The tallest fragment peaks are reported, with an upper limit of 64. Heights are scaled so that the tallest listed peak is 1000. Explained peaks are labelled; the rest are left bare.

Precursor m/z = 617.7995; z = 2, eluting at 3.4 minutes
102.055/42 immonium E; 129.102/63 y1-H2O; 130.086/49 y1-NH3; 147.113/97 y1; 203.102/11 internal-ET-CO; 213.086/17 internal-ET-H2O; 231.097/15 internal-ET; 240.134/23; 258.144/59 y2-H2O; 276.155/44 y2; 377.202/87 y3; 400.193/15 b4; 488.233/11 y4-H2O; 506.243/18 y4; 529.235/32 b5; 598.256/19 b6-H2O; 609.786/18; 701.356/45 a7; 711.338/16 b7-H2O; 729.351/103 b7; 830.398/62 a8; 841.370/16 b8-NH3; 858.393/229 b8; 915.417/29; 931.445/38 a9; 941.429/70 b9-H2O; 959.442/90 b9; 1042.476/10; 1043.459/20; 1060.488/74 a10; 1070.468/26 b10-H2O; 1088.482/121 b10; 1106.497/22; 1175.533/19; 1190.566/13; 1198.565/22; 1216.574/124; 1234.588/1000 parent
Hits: {"RGGEESLETEK": "99%"}
Modifications: none
Explained intensity: 89%
Backbone bonds with an ion: 6 of 10
Measured neutral mass: 1233.584 Da

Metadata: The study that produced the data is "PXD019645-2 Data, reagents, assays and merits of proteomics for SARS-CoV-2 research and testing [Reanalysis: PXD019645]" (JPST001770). The digestion used trypsin. The instrument was Orbitrap Fusion Lumos.